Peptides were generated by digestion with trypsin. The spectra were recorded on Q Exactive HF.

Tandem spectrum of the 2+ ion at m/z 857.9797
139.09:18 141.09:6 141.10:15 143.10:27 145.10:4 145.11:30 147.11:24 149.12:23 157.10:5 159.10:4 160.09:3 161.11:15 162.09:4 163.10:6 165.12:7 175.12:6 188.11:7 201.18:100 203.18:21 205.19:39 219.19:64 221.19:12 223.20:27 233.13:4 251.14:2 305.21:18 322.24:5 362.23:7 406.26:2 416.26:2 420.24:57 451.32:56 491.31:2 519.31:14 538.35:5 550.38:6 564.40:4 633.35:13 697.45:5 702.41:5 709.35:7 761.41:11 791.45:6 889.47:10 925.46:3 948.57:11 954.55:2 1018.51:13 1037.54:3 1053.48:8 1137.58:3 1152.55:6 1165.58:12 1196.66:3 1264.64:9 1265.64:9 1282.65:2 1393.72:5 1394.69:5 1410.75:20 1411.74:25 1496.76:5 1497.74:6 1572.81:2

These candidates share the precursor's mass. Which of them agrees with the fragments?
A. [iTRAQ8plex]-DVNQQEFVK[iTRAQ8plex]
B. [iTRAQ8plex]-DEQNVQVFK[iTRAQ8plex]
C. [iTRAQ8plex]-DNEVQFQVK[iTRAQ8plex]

A, which is [iTRAQ8plex]-DVNQQEFVK[iTRAQ8plex].

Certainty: near certain, 99%
Peaks accounted for: b1 at 420.24; y1 at 451.32; cleaved tag at 305.21; b2 at 519.31; b3 at 633.35; b6 at 1018.51; b7 at 1165.58; b4 at 761.41; b5 at 889.47; b8 iso1 at 1265.64; b8 at 1264.64; y2 at 550.38; y3 at 697.45; y7 at 1196.66; a7 at 1137.58; a2 at 491.31; y5 at 954.55